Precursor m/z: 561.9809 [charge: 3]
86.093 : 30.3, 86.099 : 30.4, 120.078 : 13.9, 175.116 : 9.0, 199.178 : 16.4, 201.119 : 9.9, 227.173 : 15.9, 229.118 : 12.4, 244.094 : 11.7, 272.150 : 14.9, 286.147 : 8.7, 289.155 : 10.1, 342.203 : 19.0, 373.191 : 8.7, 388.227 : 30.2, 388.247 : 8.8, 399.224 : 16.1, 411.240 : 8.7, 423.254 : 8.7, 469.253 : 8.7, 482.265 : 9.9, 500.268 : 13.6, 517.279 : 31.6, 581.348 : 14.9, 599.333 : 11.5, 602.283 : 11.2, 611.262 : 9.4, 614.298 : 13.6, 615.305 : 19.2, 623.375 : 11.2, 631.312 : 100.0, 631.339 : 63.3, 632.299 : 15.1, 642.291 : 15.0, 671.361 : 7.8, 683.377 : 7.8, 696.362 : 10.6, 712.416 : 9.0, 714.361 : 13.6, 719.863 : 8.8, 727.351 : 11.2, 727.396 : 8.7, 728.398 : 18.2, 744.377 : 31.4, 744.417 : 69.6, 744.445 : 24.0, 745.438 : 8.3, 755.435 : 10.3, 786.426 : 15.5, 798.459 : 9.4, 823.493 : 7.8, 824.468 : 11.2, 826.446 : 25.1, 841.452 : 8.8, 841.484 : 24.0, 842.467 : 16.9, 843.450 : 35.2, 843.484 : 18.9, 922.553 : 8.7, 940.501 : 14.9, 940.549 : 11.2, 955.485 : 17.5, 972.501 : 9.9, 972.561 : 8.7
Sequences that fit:
#1 ILDVASLEVLNEVNR	almost certain
Molecular formula: C73H126N20O25
Calculated mass: 1682.9203 Da
Share of listed intensity explained: 36%
Cleavages seen: 11 of 14
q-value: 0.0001
Peak annotations:
86.099: imm. L/I
175.116: y1
199.178: a2
227.173: b2
289.155: y2
342.203: b3
388.227: y3
423.254: b4-H2O
517.279: y4
599.333: b6
614.298: y5-NH3
631.312: y5
712.416: b7
826.446: y7-NH3
841.452: b8
843.484: y7
940.549: b9
955.485: y8-NH3
972.501: y8

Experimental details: Species sampled: Homo sapiens. Shotgun proteome profiling of a human induced pluripotent stem cell line using a long monolithic silica C18 column without prefractionation. Replicate injections were measured to build a protein database; no experimental comparison is designed. Conditions of this sample: material: induced pluripotent stem cells; strain: 32R1-P32. enzyme=trypsin. The mass spectrometer was TripleTOF 5600.